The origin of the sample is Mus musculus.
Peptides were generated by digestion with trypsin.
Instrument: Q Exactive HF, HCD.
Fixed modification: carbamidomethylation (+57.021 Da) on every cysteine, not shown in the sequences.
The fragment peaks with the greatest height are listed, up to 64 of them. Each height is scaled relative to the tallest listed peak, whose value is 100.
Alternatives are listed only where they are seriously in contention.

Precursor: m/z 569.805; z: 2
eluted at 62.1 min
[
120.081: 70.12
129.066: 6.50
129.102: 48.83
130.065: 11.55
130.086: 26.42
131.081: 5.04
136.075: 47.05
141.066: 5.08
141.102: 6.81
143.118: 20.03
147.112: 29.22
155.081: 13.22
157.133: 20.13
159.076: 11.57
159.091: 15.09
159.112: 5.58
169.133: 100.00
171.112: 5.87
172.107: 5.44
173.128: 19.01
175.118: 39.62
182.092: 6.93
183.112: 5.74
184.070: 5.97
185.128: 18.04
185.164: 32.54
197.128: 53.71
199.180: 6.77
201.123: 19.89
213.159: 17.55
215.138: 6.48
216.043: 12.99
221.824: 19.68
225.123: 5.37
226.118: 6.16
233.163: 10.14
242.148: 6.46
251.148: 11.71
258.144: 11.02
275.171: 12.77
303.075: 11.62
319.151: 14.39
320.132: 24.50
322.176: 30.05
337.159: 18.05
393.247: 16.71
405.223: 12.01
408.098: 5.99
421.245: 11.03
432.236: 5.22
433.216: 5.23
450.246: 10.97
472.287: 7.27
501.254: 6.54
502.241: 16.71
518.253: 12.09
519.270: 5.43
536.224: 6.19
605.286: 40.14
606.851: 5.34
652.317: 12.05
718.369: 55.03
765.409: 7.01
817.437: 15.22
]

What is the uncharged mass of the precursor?
1137.595 Da, which is the difference m/z − 1.00728 multiplied by 2.

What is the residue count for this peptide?
Its length is 10 residues.

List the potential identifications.
[Gln->pyro-Glu]-QLPVLSDQQK
How sure: 0.99

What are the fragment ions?
y6 = 718.369, a2 = 197.128, y1-H2O = 129.102, y5 = 605.286, b3 = 322.176, y1 = 147.112, y1-NH3 = 130.086, a4 = 393.247, y7 = 817.437, y2 = 275.171, y4 = 518.253, b4 = 421.245, y2-NH3 = 258.144, b2 = 225.123

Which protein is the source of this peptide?
Exportin-T (Xpot, Q9CRT8), residues 361 to 370.

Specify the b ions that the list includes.
b2, b3 and b4.

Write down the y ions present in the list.
y1, y2, y4, y5, y6 and y7.